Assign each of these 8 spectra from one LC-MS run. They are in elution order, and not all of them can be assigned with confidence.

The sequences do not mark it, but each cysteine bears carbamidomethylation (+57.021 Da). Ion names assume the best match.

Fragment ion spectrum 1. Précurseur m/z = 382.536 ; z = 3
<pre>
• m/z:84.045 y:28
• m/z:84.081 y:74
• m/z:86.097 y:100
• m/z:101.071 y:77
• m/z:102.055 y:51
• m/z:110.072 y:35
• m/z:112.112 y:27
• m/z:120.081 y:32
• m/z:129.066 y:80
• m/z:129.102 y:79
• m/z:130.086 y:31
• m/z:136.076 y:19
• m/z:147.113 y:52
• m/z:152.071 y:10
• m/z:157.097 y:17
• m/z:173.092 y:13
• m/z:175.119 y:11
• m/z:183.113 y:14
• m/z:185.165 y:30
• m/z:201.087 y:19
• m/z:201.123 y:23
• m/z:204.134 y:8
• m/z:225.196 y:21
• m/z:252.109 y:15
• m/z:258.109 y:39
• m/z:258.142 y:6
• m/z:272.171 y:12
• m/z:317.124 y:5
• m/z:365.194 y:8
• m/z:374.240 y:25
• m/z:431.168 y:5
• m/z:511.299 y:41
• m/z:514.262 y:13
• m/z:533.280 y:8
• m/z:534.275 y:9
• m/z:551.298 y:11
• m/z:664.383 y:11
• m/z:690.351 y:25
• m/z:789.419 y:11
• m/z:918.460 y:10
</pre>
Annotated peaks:
147.113,y1
374.240,y3
690.351,y5
789.419,y6
918.460,y7
157.097,b2
130.086,y1-NH3
129.102,a2
258.109,int. GAE
431.168,int. YH[Oxidation]N
84.045,imm. E-H2O
84.081,imm. K-NH3
86.097,imm. L/I
102.055,imm. E
110.072,imm. H
136.076,imm. Y
Suggested sequence: VGAEVYH[Oxidation]NLK
Assignment confidence: 40%
Alternative assignments: none in contention

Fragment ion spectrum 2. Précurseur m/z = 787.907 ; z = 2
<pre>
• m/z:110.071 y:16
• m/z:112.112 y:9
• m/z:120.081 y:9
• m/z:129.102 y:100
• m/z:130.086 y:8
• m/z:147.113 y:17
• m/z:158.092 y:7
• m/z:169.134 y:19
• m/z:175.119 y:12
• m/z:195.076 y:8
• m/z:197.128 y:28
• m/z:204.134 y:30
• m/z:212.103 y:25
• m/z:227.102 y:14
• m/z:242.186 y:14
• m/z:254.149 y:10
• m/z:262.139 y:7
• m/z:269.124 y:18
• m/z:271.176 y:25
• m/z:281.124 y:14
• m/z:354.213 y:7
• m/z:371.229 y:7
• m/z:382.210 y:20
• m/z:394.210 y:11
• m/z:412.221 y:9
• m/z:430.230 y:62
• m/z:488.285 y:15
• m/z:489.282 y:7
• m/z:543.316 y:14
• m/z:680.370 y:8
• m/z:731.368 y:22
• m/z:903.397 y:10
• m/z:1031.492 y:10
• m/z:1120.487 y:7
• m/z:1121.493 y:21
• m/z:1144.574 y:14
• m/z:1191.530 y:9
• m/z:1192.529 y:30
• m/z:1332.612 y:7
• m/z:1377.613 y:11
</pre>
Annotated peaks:
147.113,y1
204.134,y2
430.230,y4
543.316,y5
680.370,y6
1332.612,y11
242.186,b2
371.229,b3
1031.492,b8
1144.574,b9
129.102,y1-H2O
130.086,y1-NH3
412.221,y4-H2O
110.071,imm. H
120.081,imm. F
Suggested sequence: LKEDNFFHLPEGK at M+1
Assignment confidence: 99%
Alternative assignments: none in contention

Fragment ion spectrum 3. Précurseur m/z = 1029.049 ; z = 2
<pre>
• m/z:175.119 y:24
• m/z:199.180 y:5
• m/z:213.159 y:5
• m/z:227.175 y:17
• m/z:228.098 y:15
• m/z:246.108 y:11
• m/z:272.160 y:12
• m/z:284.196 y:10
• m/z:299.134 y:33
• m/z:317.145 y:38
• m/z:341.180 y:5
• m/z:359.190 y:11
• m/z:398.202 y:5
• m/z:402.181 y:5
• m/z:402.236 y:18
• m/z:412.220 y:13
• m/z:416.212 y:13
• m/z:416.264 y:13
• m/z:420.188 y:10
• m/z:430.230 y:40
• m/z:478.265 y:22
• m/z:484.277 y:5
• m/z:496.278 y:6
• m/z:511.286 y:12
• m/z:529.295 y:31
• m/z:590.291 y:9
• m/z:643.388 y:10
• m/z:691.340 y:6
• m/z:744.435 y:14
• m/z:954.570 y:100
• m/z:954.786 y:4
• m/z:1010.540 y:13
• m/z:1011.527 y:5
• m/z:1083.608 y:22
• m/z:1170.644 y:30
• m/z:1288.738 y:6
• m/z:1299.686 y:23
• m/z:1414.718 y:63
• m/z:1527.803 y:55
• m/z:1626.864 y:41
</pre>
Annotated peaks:
175.119,y1
416.264,y3
643.388,y5
744.435,y6
954.570,y8
1083.608,y9
1170.644,y10
1299.686,y11
1414.718,y12
1527.803,y13
1626.864,y14
246.108,b3
317.145,b4
430.230,b5
529.295,b6
228.098,b3-H2O
299.134,b4-H2O
412.220,b5-H2O
511.286,b6-H2O
402.236,a5
213.159,int. IV
272.160,int. SAI
284.196,int. AIV
359.190,int. SSAI
Suggested sequence: ASSAIVIDESEPITNIQIR at M+1
Assignment confidence: 99%
Alternative assignments: none in contention

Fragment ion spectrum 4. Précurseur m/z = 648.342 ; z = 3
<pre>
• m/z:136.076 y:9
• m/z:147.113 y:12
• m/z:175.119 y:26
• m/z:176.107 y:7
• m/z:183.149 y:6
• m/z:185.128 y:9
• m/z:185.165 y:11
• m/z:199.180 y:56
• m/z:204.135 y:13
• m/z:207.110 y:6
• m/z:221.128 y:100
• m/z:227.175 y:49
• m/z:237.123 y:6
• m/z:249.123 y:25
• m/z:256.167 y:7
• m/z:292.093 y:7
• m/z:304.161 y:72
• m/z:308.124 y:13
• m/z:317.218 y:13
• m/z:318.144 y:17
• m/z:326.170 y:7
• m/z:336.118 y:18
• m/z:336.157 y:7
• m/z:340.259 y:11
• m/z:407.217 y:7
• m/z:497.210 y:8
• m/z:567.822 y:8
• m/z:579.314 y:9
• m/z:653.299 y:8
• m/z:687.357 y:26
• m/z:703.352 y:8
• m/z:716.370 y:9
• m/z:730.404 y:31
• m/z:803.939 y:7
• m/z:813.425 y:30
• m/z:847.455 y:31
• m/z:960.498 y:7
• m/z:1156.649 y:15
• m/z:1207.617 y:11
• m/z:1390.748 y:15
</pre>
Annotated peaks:
175.119,y1
304.161,y2
653.299,y5
567.822,y9++
730.404,y12++
803.939,y13++
847.455,y14++
249.123,b2
336.157,b3
318.144,b3-H2O
221.128,a2
326.170,int. PLD
Suggested sequence: TFSFPLDLVLRPHDER at M+1
Assignment confidence: 90%
Alternative assignments: none in contention

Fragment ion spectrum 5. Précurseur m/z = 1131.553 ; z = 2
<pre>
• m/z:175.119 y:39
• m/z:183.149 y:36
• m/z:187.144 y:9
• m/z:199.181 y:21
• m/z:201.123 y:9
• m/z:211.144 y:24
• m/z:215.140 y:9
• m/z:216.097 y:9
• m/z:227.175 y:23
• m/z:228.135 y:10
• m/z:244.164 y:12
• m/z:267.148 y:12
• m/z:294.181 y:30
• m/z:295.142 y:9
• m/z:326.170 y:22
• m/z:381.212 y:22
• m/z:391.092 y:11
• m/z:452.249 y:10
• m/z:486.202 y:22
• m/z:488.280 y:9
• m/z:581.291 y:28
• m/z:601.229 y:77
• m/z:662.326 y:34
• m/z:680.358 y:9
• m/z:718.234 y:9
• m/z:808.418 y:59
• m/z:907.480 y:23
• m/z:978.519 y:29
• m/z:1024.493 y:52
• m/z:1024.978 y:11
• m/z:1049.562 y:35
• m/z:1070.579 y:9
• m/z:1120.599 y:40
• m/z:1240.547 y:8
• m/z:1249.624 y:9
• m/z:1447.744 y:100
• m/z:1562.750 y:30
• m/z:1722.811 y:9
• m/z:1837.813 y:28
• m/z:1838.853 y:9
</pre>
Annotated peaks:
294.181,y2
381.212,y3
452.249,y4
581.291,y5
680.358,y6
808.418,y8
907.480,y9
978.519,y10
1049.562,y11
1120.599,y12
1249.624,y13
1447.744,y15
1562.750,y16
1722.811,y17
1837.813,y18
1024.493,y20++
215.140,b2
187.144,a2
183.149,int. PL-CO
211.144,int. PL
228.135,int. AVG
326.170,int. PLN[Deamidated]
391.092,int. N[Deamidated]CD
486.202,int. PLN[Deamidated]C
601.229,int. PLN[Deamidated]CD
Suggested sequence: LTPLN[Deamidated]CDPTEAAAVGAVEASFK
Assignment confidence: 90%
Alternative assignments: none in contention

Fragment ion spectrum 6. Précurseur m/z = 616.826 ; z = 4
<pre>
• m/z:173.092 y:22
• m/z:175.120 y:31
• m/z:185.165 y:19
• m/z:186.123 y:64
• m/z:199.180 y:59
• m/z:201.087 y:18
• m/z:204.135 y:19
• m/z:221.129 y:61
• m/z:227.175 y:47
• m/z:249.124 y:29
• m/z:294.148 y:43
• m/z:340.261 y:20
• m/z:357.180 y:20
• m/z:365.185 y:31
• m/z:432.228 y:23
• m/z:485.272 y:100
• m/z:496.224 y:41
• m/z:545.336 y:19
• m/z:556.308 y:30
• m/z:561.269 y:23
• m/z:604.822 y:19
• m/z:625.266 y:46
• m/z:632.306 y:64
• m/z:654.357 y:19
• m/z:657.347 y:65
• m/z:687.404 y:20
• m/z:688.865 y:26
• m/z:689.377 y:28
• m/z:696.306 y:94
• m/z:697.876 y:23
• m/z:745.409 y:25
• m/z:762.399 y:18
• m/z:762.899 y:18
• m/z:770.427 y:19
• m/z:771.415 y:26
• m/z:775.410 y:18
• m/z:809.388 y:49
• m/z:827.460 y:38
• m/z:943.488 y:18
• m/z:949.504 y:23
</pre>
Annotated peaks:
294.148,y2
365.185,y3
496.224,y4
625.266,y5
696.306,y6
809.388,y7
249.124,b2
604.822,b11++
654.357,b12++
697.876,b13++
771.415,b14++
432.228,y4-CH4SO
561.269,y5-CH4SO
632.306,y6-CH4SO
688.865,b13-H2O++
762.399,b14-H2O++
762.899,b14-NH3++
221.129,a2
Suggested sequence: TFGKPIVEHQAVSFLLAEMAM[Oxidation]K at M+1
Assignment confidence: 98%
Alternative assignments: none in contention

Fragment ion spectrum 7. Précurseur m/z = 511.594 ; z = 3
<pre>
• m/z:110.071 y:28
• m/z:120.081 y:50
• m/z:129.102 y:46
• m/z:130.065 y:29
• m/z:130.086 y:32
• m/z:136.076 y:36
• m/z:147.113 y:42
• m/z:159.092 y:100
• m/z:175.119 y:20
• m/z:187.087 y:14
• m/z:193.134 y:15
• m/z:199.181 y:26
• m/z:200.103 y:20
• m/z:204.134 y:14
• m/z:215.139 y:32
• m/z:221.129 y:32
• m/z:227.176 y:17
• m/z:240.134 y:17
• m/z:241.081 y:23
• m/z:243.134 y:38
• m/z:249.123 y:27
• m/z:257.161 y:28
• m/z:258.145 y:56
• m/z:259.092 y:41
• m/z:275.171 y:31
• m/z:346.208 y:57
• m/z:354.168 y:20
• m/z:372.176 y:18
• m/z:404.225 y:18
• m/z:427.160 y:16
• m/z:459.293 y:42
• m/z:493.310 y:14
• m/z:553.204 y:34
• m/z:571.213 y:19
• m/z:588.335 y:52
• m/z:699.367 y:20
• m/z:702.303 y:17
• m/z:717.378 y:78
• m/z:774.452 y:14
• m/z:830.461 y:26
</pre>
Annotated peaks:
147.113,y1
275.171,y2
346.208,y3
459.293,y4
588.335,y5
717.378,y6
830.461,y7
259.092,b2
702.303,b6
129.102,y1-H2O
130.086,y1-NH3
257.161,y2-H2O
258.145,y2-NH3
699.367,y6-H2O
241.081,b2-H2O
427.160,b3-H2O
571.213,b5-H2O
199.181,int. LL-CO
200.103,int. AQ
215.139,int. LE-CO
227.176,int. LL
243.134,int. LE
354.168,int. LEE-H2O
372.176,int. LEE
159.092,imm. W
Suggested sequence: EEWSGLLEELAQK at M+1
Assignment confidence: 99%
Alternative assignments: none in contention

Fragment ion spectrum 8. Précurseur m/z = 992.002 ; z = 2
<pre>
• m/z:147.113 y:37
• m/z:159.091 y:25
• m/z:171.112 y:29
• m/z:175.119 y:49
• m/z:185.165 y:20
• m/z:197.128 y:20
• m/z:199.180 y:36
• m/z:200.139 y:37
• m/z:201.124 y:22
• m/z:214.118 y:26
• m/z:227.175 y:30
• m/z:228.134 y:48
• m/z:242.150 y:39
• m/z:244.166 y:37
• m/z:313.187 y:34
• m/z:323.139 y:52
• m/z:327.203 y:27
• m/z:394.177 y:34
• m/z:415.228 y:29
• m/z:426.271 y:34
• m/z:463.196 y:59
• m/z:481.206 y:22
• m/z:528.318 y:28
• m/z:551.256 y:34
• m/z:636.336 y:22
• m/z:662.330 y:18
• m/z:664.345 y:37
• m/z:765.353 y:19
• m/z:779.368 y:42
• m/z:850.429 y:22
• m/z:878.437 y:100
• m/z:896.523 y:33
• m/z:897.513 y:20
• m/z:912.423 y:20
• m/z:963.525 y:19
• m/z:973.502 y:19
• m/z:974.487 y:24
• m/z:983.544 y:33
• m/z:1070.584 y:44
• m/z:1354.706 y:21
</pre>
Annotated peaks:
175.119,y1
171.112,b2
Suggested sequence: LGLSCAPAHTVTGGTPRMR at M+1
Assignment confidence: 30%
Alternative assignments: none in contention

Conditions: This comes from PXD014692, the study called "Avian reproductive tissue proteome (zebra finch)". Source organism: Taeniopygia guttata. The study characterises the germline-restricted chromosome (GRC) of the zebra finch and tests whether GRC-linked gene paralogs are translated. Testes from seven males and ovaries from two females were analysed by gel-fractionated shotgun proteomics, searching for peptides specific to GRC-linked versus autosomal paralogs. Sample conditions: run type: fraction series; extract: RIPA buffer protein extract, SDS-PAGE in-gel tryptic digest. The digest was prepared with trypsin. The instrument was Q Exactive, and the fragmentation method was HCD.